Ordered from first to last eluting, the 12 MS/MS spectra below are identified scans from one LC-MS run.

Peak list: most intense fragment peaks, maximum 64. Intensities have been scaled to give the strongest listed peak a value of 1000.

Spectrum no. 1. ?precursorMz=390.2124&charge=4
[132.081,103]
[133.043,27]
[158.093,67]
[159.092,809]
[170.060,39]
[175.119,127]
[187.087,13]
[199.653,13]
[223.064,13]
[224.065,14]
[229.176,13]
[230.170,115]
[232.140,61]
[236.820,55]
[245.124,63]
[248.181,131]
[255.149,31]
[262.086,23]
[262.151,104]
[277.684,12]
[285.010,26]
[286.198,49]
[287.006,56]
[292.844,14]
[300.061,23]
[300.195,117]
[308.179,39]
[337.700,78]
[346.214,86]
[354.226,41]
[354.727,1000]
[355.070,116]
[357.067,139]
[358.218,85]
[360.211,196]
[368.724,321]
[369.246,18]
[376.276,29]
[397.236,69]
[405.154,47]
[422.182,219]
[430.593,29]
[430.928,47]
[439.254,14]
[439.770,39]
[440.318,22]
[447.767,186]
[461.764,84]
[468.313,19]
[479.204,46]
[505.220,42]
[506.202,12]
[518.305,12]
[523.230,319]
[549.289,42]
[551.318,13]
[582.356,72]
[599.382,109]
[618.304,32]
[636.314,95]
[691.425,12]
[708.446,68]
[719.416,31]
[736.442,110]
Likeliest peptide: [TMT6plex]-RVNHWLTC[Carbamidomethyl]SR
Probability: 99%
Calculated mass: 1556.8197 Da
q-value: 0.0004
Precursor neutral mass: 1556.820 Da
Ion assignments:
immonium C(cam)	133.043
y1-NH3	158.093
immonium W	159.092
y1	175.119
whole tag	230.170
y2-NH3	245.124
internal-TC[Carbamidomethyl]	262.086
y2	262.151
b3 2+	300.195
b5 3+	308.179
b4-NH3 2+	360.211
b4 2+	368.724
y3-NH3	405.154
y3	422.182
b5 2+	461.764
b2-NH3	468.313
y4-H2O	505.220
y4-NH3	506.202
b6 2+	518.305
y4	523.230
b3-NH3	582.356
b3	599.382
y5-H2O	618.304
y5	636.314
a4	708.446
b4-NH3	719.416
b4	736.442

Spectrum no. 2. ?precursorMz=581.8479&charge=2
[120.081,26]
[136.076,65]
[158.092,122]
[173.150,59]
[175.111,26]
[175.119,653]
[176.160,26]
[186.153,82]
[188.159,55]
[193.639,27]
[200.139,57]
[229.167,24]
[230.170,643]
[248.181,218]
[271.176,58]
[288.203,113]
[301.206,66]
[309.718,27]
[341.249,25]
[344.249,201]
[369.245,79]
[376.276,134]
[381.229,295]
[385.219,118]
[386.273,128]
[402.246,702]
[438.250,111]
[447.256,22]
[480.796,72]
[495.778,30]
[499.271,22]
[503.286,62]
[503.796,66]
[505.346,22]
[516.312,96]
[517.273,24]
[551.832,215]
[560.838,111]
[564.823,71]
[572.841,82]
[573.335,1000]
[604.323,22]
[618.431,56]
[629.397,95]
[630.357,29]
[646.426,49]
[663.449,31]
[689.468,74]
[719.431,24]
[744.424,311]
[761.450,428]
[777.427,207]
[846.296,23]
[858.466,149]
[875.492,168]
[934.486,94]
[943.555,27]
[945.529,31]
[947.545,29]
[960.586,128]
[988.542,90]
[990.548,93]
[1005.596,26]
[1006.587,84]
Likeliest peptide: [TMT6plex]-RFIDNLR
Probability: 99%
Calculated mass: 1161.6821 Da
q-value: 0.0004
Precursor neutral mass: 1161.681 Da
Ion assignments:
immonium F	120.081
y1-NH3	158.092
y1	175.119
whole tag	230.170
y2-NH3	271.176
y2	288.203
b4 2+	381.229
y3-NH3	385.219
b1	386.273
y3	402.246
b5 2+	438.250
a2	505.346
b2-NH3	516.312
y4	517.273
prec-H2O 2+	572.841
prec-NH3 2+	573.335
a3	618.431
b3-NH3	629.397
y5	630.357
b3	646.426
b4-NH3	744.424
b4	761.450
y6	777.427
b5-NH3	858.466
b5	875.492

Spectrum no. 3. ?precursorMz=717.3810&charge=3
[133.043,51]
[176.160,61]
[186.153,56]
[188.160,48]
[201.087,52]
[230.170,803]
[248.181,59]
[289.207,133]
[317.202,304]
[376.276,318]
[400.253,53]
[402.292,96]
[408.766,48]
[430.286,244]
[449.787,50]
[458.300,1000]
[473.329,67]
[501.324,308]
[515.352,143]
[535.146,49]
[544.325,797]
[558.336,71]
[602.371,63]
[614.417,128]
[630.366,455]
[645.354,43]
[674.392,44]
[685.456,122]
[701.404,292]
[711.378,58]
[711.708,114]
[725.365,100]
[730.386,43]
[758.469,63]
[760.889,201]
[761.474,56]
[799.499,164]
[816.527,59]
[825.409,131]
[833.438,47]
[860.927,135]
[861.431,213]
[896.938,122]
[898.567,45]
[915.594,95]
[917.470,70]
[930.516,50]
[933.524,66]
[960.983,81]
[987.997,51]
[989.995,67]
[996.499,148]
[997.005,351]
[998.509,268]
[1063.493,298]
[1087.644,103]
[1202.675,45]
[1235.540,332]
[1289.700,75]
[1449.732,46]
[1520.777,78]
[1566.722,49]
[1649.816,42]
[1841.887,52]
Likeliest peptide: [TMT6plex]-SLAEAC[Carbamidomethyl]SDGDVNAVRK[TMT6plex]
Probability: 99%
Calculated mass: 2149.1203 Da
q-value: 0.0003
Precursor neutral mass: 2149.121 Da
Ion assignments:
immonium C(cam)	133.043
internal-AE	201.087
whole tag	230.170
a1	289.207
b1	317.202
y1	376.276
y5-NH3 2+	400.253
a2	402.292
y5 2+	408.766
b2	430.286
y6-NH3 2+	449.787
y6 2+	458.300
a3	473.329
b3	501.324
y2-NH3	515.352
y8 2+	544.325
a4	602.371
y3-NH3	614.417
b4	630.366
y10 2+	645.354
y4-NH3	685.456
b5	701.404
prec-H2O 3+	711.378
prec-NH3 3+	711.708
y11 2+	725.365
y12 2+	760.889
y5-NH3	799.499
y5	816.527
y13 2+	825.409
a6	833.438
y14 2+	860.927
b6	861.431
y6-NH3	898.567
y6	915.594
y15 2+	917.470
b8	1063.493
y8	1087.644
y9	1202.675
b10	1235.540
y10	1289.700
y11	1449.732
y12	1520.777
y13	1649.816

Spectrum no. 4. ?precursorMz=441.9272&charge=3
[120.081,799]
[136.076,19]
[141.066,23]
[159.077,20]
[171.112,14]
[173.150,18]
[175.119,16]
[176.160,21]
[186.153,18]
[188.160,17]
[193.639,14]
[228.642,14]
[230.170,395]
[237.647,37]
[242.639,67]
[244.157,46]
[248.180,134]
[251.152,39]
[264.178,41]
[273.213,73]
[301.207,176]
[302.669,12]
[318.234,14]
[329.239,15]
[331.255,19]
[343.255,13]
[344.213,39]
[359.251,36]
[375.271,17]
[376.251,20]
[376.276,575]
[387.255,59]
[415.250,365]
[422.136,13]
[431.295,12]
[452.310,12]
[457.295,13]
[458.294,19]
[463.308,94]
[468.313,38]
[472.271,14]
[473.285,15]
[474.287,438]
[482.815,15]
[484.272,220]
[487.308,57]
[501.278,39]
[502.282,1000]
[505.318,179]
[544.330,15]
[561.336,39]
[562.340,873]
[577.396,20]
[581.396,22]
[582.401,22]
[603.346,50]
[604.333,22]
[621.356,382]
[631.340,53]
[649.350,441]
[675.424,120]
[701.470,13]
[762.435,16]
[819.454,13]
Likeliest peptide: [TMT6plex]-ANSFLGEK[TMT6plex]
Probability: 99%
Calculated mass: 1322.7600 Da
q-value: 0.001
Precursor neutral mass: 1322.760 Da
Ion assignments:
immonium F	120.081
internal-LG	171.112
whole tag	230.170
y2-H2O 2+	244.157
a1	273.213
b1	301.207
y1-NH3	359.251
y1	376.276
a2	387.255
b2	415.250
a3	474.287
b3-H2O	484.272
y2-H2O	487.308
b3	502.282
y2	505.318
y3-H2O	544.330
y3	562.340
a4	621.356
b4-H2O	631.340
b4	649.350
y4	675.424
b5	762.435
b6	819.454

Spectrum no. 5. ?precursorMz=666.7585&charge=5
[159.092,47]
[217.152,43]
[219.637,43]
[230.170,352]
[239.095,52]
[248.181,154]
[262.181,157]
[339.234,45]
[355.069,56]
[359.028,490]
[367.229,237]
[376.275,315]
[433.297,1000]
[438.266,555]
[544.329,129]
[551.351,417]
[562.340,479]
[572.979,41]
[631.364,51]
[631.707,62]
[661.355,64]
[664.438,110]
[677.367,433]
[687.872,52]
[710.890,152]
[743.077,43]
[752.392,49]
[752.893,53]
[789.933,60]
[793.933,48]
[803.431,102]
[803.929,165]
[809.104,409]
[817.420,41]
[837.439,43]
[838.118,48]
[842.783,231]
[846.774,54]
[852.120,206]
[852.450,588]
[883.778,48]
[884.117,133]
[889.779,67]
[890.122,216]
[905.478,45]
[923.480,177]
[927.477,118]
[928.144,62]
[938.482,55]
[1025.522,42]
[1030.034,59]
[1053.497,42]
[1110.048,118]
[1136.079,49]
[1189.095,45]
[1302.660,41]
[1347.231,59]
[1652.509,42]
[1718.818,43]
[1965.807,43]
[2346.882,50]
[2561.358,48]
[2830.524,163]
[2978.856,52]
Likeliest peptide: [TMT6plex]-HALLEEENRVWHLVRPTDEVDEGK[TMT6plex]
Probability: 99%
Calculated mass: 3328.7570 Da
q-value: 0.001
Precursor neutral mass: 3328.756 Da
Ion assignments:
immonium W	159.092
y2 2+	217.152
b2 2+	219.637
whole tag	230.170
a1	339.234
b1	367.229
y1	376.275
y2	433.297
b2	438.266
y3-H2O	544.329
b3	551.351
y3	562.340
b9 2+	661.355
b4	664.438
y4	677.367
b10 2+	710.890
y12 2+	793.933
b11 2+	803.929
b18 3+	809.104
b19 3+	852.120
b19 3+ iso1	852.450
y6	905.478
b21 3+	923.480

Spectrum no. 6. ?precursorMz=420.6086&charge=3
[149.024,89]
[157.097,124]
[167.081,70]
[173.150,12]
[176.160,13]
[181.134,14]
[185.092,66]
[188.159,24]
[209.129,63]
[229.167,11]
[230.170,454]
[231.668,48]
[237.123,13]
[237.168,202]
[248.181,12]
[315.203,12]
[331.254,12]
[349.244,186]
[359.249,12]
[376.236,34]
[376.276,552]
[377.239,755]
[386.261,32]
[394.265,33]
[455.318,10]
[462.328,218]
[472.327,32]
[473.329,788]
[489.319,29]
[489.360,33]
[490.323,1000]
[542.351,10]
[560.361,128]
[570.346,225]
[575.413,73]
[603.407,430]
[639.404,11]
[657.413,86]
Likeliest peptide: [TMT6plex]-FIIPSPK[TMT6plex]
Probability: 99%
Calculated mass: 1258.8055 Da
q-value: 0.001
Precursor neutral mass: 1258.804 Da
Ion assignments:
internal-PS-CO	157.097
internal-PS-H2O	167.081
internal-PS	185.092
whole tag	230.170
y2 2+	237.168
a1	349.244
y1-NH3	359.249
y1	376.276
b1	377.239
y2-H2O	455.318
a2	462.328
y2	473.329
b2	490.323
y3-H2O	542.351
y3	560.361
a3	575.413
b3	603.407
y4-H2O	639.404
y4	657.413

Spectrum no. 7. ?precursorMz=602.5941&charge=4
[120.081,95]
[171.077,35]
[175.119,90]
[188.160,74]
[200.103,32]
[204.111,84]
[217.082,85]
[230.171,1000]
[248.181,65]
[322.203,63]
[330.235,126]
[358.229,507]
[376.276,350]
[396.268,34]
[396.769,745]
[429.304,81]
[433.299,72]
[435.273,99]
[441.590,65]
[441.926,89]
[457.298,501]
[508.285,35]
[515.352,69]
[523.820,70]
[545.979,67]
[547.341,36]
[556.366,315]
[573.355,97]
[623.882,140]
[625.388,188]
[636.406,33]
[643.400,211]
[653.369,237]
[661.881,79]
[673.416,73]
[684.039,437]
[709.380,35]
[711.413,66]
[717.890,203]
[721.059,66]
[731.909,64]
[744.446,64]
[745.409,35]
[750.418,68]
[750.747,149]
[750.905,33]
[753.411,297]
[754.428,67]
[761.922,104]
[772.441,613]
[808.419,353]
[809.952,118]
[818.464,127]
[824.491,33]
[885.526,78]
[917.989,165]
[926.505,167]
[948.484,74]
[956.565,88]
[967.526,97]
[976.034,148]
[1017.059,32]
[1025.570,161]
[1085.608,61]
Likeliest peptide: [TMT6plex]-QVVSELAEC[Carbamidomethyl]VRDFLRK[TMT6plex]
Probability: 99%
Calculated mass: 2406.3459 Da
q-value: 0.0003
Precursor neutral mass: 2406.347 Da
Ion assignments:
immonium F	120.081
internal-SE	217.082
whole tag	230.171
a1	330.235
b1	358.229
y1	376.276
y4 2+	396.769
a2	429.304
y8 3+	441.590
y8 3+ iso1	441.926
b2	457.298
y10 3+	508.285
y2-NH3	515.352
y6-NH3 2+	523.820
y11 3+	545.979
b3	556.366
y7-NH3 2+	573.355
b4-H2O	625.388
b4	643.400
y8-NH3 2+	653.369
y8 2+	661.881
y9-NH3 2+	717.890
a5	744.446
b11 2+	750.905
y10-NH3 2+	753.411
b5-H2O	754.428
y10 2+	761.922
b5	772.441
b12 2+	808.419
y11-NH3 2+	809.952
y11 2+	818.464
b6	885.526
y13-NH3 2+	917.989
y13 2+	926.505
b7	956.565
y14-NH3 2+	967.526
y14 2+	976.034
y15-NH3 2+	1017.059
y15 2+	1025.570
b8	1085.608

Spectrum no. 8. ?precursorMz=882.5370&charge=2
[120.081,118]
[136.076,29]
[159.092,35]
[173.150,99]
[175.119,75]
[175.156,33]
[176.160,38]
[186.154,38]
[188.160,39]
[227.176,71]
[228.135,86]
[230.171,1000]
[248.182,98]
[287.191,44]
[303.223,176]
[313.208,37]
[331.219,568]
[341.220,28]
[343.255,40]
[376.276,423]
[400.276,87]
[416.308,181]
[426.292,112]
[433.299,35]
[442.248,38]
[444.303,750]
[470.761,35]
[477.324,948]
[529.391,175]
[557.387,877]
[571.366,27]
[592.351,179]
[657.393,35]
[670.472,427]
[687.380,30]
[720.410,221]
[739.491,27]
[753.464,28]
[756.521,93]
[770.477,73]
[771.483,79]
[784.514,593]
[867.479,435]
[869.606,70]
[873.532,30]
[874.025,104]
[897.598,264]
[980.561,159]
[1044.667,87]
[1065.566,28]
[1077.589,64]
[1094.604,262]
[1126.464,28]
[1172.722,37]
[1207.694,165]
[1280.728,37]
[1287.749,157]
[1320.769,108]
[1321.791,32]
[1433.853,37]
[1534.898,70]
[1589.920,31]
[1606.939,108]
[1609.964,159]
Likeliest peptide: [TMT6plex]-TLLLNIFQDTK[TMT6plex]
Probability: 99%
Calculated mass: 1763.0599 Da
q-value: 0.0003
Precursor neutral mass: 1763.059 Da
Ion assignments:
immonium F	120.081
internal-LL	227.176
internal-LN	228.135
whole tag	230.171
a1	303.223
b1	331.219
internal-LLN	341.220
y1	376.276
a2	416.308
b2-H2O	426.292
b2	444.303
y2	477.324
a3	529.391
b3	557.387
y3	592.351
b4	670.472
y4	720.410
a5	756.521
b5	784.514
y5	867.479
a6	869.606
prec-H2O 2+	873.532
prec-NH3 2+	874.025
b6	897.598
y6	980.561
b7	1044.667
y7-NH3	1077.589
y7	1094.604
b8	1172.722
y8	1207.694
b9	1287.749
y9	1320.769
y10	1433.853

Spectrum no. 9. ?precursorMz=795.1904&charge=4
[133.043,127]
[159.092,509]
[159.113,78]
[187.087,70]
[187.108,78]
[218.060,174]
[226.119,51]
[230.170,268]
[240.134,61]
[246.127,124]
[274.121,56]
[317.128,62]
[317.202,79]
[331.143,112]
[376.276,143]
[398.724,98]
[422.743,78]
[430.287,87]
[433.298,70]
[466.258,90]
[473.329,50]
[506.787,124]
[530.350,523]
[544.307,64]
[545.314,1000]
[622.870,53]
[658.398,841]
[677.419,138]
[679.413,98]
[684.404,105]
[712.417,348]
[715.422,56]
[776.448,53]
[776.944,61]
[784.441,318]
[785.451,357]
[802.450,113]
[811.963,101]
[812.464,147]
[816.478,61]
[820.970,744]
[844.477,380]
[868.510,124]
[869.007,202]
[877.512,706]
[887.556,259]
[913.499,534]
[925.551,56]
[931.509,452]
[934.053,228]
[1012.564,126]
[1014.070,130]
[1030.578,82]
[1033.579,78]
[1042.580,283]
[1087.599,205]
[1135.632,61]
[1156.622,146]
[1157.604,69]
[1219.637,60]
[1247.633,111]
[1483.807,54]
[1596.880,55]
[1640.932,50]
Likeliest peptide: [TMT6plex]-SIDIWSVGC[Carbamidomethyl]ILAEM[Oxidation]LSNRPIFPGK[TMT6plex]
Probability: 90%
Calculated mass: 3176.7132 Da
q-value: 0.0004
Precursor neutral mass: 3176.732 Da
Ion assignments:
immonium C(cam)	133.043
immonium W	159.092
internal-SV-CO	159.113
internal-SV	187.108
internal-GC[Carbamidomethyl]	218.060
whole tag	230.170
internal-WS	274.121
internal-VGC[Carbamidomethyl]	317.128
b1	317.202
internal-GC[Carbamidomethyl]I	331.143
y1	376.276
b2	430.287
y2	433.298
y3	530.350
b3	545.314
y9 2+	622.870
b4	658.398
y4	677.419
y10 2+	679.413
a5	816.478
b5	844.477
y6	887.556
b6-H2O	913.499
b6	931.509
b7-H2O	1012.564
b7	1030.578
b8	1087.599
a9	1219.637
b9	1247.633
y13-CH4SO	1640.932

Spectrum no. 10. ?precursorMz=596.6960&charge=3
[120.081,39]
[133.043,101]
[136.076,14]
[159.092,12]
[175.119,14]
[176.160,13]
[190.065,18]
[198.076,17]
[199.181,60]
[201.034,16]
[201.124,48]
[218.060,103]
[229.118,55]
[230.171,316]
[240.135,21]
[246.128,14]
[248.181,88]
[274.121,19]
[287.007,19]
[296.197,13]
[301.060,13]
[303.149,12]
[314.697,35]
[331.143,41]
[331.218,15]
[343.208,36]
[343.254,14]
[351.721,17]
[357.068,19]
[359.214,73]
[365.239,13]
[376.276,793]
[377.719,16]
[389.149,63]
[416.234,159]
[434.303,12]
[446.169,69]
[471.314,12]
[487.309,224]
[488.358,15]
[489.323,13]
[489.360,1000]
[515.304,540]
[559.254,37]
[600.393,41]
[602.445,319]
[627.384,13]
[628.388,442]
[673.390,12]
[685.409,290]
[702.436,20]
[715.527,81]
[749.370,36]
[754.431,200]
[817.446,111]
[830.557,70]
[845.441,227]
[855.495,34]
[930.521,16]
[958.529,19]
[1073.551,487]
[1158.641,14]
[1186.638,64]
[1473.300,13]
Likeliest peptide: [TMT6plex]-EGVIGC[Carbamidomethyl]LDLILK[TMT6plex]
Probability: 99%
Calculated mass: 1787.0632 Da
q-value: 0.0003
Precursor neutral mass: 1787.066 Da
Ion assignments:
immonium C(cam)	133.043
internal-GC[Carbamidomethyl]-CO	190.065
internal-LD-CO	201.124
internal-GC[Carbamidomethyl]	218.060
internal-LD	229.118
whole tag	230.171
internal-C[Carbamidomethyl]L-CO	246.128
internal-C[Carbamidomethyl]L	274.121
internal-IGC[Carbamidomethyl]	331.143
a1	331.218
b1	359.214
y1	376.276
internal-C[Carbamidomethyl]LD	389.149
b2	416.234
internal-GC[Carbamidomethyl]LD	446.169
a3	487.309
y2	489.360
b3	515.304
a4	600.393
y3	602.445
b4	628.388
b5	685.409
y4	715.527
a6	817.446
y5	830.557
b6	845.441
b7	958.529
b8	1073.551
a9	1158.641
b9	1186.638

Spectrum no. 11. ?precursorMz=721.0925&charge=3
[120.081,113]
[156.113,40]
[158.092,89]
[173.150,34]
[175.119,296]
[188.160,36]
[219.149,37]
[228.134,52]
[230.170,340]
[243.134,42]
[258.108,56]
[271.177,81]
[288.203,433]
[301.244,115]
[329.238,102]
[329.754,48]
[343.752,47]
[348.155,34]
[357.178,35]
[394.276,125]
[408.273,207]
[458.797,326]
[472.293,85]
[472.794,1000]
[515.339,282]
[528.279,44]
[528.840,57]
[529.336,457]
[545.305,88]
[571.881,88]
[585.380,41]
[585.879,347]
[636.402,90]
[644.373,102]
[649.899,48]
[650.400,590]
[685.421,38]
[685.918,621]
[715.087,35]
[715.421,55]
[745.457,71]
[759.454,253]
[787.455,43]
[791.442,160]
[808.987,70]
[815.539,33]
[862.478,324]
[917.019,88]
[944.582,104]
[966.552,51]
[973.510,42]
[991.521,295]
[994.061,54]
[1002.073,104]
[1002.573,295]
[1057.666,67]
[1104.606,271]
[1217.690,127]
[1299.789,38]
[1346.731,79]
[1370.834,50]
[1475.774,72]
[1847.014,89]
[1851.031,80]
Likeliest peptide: [TMT6plex]-VK[TMT6plex]EEIIEAFVQELR
Probability: 99%
Calculated mass: 2160.2560 Da
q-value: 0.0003
Precursor neutral mass: 2160.256 Da
Ion assignments:
immonium F	120.081
y1-NH3	158.092
y1	175.119
internal-VQ	228.134
whole tag	230.170
internal-EI	243.134
internal-QE	258.108
y2-NH3	271.177
y2	288.203
a1	301.244
b1	329.238
b2 2+	343.752
internal-EAF	348.155
internal-VQE	357.178
b3 2+	408.273
b4 2+	472.794
y4-NH3	528.279
b5 2+	529.336
y4	545.305
b6 2+	585.879
y5	644.373
b7 2+	650.400
b8 2+	685.918
prec-H2O 3+	715.087
prec-NH3 3+	715.421
b9 2+	759.454
y6	791.442
b10 2+	808.987
b3	815.539
y7	862.478
y13 2+	917.019
b4	944.582
y8-H2O	973.510
y8	991.521
b5	1057.666
y9	1104.606
y10	1217.690
b7	1299.789
y11	1346.731
b8	1370.834
y12	1475.774

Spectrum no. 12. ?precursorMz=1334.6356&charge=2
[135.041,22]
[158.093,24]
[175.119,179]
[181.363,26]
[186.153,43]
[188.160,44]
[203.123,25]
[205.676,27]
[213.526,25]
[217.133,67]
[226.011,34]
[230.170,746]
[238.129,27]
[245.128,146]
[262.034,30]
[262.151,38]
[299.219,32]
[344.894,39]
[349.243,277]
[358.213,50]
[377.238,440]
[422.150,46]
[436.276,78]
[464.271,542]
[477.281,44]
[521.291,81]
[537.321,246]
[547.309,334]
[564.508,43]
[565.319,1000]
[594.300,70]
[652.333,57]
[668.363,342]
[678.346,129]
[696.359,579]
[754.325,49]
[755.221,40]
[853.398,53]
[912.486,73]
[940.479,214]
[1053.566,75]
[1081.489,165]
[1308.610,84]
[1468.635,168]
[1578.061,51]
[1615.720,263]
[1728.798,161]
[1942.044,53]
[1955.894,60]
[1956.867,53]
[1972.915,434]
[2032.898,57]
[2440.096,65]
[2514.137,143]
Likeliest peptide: [TMT6plex]-FSTMPFLFC[Carbamidomethyl]NINNVC[Carbamidomethyl]NFASR
Probability: 99%
Calculated mass: 2667.2599 Da
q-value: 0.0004
Precursor neutral mass: 2667.257 Da
Ion assignments:
y1-NH3	158.093
y1	175.119
whole tag	230.170
y2-NH3	245.128
y2	262.151
a1	349.243
internal-PFL	358.213
b1	377.238
internal-FC[Carbamidomethyl]N	422.150
a2	436.276
b2	464.271
a3	537.321
b3-H2O	547.309
b3	565.319
y5	594.300
a4	668.363
b4-H2O	678.346
b4	696.359
y6	754.325
y7	853.398
a6	912.486
b6	940.479
b7	1053.566
y9	1081.489
y11	1308.610
y12	1468.635
y13	1615.720
y14	1728.798
y16-NH3	1955.894
y16	1972.915

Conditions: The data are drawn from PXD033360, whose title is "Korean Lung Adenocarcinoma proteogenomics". The sample comes from Homo sapiens. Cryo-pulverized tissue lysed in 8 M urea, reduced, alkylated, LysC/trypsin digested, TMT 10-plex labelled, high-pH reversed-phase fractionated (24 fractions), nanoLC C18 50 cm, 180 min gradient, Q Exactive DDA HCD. Sample conditions: material: lung tissue; clinical group: never-smoker lung adenocarcinoma without EGFR or ALK alteration; extract: tryptic peptides, high-pH reversed-phase fraction, global proteome; fraction: 8. Digest: trypsin. Peptides were fragmented with HCD and the spectra were recorded on Q Exactive.